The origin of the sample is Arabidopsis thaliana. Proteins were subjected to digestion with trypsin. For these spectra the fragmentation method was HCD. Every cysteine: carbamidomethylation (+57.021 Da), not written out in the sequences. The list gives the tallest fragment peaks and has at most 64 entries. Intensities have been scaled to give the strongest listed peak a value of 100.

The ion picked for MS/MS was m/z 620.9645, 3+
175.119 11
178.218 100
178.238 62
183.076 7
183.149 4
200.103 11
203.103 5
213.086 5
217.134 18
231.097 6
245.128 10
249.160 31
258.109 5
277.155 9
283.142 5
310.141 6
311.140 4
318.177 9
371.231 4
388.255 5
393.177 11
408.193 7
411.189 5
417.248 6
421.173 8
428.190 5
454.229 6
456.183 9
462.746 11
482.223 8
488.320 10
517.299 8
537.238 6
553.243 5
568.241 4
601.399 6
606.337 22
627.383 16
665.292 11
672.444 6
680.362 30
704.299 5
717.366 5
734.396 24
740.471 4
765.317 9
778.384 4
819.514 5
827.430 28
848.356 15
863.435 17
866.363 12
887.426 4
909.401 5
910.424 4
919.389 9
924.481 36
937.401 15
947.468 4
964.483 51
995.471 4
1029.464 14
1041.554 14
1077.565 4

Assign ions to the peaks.
y3 at 388.26, y4 at 517.30, y5 at 680.36, y6 at 827.43, y7 at 924.48, y7++ at 462.75, b5 at 456.18, b8 at 765.32, b9 at 866.36, b10 at 937.40, y3-NH3 at 371.23, y7-NH3++ at 454.23, b9-H2O at 848.36, b10-H2O at 919.39, a5 at 428.19, a10 at 909.40, PPD internal at 310.14, PFY internal at 408.19, PPDT internal at 411.19, YEQ internal at 421.17, PPDTA internal at 482.22, PFYE internal at 537.24, FYEQ internal at 568.24, PFYEQ internal at 665.29

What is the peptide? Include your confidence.
GSSSHPPDTAPFYEQIK
Confidence: very high, 99%

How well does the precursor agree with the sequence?
Calculated m/z: 620.9636; error: +1.4 ppm.

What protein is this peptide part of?
Probable transcription factor At3g04930 (At3g04930, Q9CAV7), residues 163 to 179 (other genes whose proteins hold it: 3).

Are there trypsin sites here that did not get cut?
No missed cleavages.

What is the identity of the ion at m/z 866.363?
At m/z 866.363 the ion is b9, which denotes the first 9 residues (GSSSHPPDT), charge 1+.